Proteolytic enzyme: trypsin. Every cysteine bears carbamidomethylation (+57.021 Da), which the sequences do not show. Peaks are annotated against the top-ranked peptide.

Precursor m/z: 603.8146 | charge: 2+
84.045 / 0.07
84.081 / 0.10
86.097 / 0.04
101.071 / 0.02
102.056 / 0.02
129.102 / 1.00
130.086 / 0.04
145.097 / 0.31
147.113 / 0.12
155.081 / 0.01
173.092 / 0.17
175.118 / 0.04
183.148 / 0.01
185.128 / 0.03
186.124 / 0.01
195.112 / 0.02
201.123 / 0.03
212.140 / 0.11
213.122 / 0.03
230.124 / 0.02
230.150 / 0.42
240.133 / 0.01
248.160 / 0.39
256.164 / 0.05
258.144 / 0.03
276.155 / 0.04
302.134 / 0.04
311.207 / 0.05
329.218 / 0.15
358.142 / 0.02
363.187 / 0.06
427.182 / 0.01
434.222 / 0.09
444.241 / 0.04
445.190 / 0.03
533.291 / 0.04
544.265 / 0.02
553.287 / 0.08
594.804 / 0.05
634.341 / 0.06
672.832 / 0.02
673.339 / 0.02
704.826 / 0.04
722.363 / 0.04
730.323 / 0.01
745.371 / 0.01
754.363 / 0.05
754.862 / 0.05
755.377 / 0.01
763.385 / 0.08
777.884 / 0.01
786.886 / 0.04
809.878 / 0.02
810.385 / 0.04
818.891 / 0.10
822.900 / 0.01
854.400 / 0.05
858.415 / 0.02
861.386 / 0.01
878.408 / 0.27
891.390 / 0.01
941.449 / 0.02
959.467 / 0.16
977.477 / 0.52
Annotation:
| m/z | ion |
|---|---|
| 129.10 | y1-H2O |
| 977.48 | y9 |
| 230.15 | b2 |
| 248.16 | y2 |
| 878.41 | y8 |
| 959.47 | b9 |
| 329.22 | b3 |
| 147.11 | y1 |
| 212.14 | b2-H2O |
| 84.08 | K-NH3 immonium |
| 434.22 | y4 |
| 763.39 | y7 |
| 553.29 | y10(2+) |
| 84.05 | E-H2O immonium |
| 634.34 | y6 |
| 363.19 | y3 |
| 594.80 | precursor-H2O(2+) |
| 311.21 | b3-H2O |
| 533.29 | y5 |
| 444.24 | b4 |
| 130.09 | y1-NH3 |
| 213.12 | b2-NH3 |
| 258.14 | y5-H2O(2+) |
| 201.12 | int. TV |
| 445.19 | int. VDET |
| 102.06 | E immonium |
| 941.45 | b9-H2O |
| 861.39 | y8-NH3 |
| 745.37 | y7-H2O |
Top candidate: TKVDETVADTK, probability 0.99
Modifications: none
Elemental formula: C50H87N13O21
Calculated monoisotopic mass: 1205.6139 Da
Precursor mass error: +0.6 ppm
Matched intensity: 74%
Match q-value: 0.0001
Neutral mass: 1205.615 Da
Residues the ladder does not order: none